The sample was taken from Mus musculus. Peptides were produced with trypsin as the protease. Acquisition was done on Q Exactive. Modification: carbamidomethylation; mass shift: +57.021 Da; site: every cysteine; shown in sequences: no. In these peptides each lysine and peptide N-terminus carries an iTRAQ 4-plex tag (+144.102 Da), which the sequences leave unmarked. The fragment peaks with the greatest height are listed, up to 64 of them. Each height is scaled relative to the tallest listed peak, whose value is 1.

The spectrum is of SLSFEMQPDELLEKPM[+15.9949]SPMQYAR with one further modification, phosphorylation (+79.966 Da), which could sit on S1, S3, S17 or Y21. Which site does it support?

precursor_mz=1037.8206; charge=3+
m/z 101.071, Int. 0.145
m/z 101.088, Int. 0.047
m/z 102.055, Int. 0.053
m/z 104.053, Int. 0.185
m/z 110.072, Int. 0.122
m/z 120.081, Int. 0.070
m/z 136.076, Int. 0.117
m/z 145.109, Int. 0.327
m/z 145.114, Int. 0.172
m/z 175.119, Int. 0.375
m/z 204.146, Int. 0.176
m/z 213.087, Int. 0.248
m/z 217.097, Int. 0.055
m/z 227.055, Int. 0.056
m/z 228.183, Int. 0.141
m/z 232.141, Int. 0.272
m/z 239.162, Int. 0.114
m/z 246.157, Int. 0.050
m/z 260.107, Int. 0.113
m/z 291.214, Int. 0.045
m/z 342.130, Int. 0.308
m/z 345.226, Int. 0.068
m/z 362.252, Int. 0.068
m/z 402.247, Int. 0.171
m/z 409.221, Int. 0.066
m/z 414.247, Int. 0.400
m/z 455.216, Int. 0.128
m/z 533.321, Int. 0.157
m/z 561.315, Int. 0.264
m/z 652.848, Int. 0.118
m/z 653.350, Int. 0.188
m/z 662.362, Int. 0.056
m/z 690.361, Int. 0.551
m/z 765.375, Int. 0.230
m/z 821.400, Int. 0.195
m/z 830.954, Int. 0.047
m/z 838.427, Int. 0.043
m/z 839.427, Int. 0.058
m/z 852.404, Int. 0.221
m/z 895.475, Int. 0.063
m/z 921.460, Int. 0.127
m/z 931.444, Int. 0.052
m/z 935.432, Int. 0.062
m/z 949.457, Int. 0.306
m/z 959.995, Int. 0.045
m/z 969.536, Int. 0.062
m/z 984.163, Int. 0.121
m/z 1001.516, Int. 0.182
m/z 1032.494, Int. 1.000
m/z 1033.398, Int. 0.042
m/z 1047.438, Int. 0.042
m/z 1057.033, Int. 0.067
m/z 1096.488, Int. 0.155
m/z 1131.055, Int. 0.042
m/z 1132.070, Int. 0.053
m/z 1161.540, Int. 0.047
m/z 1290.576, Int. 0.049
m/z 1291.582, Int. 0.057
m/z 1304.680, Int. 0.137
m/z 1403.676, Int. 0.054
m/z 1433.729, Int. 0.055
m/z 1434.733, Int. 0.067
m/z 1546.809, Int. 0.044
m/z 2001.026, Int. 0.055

The modification is placed on S3, which gives SLS[+79.9663]FEMQPDELLEKPM[+15.9949]SPMQYAR. The ions b1 at 232.141 and b2 at 345.226 fit S3 and not S1. The signal assigned to y7 at 852.404, b7 at 1047.438 and y9 at 1096.488 is compatible with S3 and not with S17. The observation of y6 at 765.375, y7 at 852.404 and y9 at 1096.488 is consistent with S3 and inconsistent with Y21.

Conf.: 0.99
Fragment annotation:
101.071: immonium Q
102.055: immonium E
104.053: immonium M
120.081: immonium F
136.076: immonium Y
145.109: cleaved tag
175.119: y1
204.146: a1
213.087: int(PD)
232.141: b1
246.157: y2
260.107: int(MQ)
342.130: int(PDE)
345.226: b2
402.247: int(EK)
409.221: y3
414.247: b3-H3PO4
455.216: int(PDEL)
561.315: b4-H3PO4
690.361: b5-H3PO4
765.375: y6
821.400: b6-H3PO4
852.404: y7
949.457: b7-H3PO4
1032.494: y9-CH4SO
1047.438: b7
1096.488: y9
1161.540: b9-H3PO4
1290.576: b10-H3PO4
1291.582: b10-H3PO4 M+1
1403.676: b11-H3PO4
1433.729: y11-CH4SO
1434.733: y11-CH4SO M+1
2001.026: y16-CH4SO